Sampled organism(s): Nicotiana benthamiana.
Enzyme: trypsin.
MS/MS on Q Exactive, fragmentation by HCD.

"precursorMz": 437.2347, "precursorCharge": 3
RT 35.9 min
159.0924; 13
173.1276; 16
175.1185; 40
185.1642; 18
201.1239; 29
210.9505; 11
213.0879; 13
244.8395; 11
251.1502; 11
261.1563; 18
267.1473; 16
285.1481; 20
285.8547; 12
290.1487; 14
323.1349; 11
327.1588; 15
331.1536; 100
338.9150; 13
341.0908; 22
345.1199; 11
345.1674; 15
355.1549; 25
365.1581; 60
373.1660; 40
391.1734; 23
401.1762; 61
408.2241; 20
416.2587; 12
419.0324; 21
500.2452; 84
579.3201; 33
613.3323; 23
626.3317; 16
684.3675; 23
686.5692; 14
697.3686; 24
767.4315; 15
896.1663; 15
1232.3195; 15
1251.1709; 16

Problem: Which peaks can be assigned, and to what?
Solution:
261.16 → y2
408.22 → y3
626.33 → y5
697.37 → y6
401.18 → b3
500.25 → b4
613.33 → b5
684.37 → b6
290.15 → AAF internal

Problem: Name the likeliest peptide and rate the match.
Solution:
- REDVIAAFFNK	very high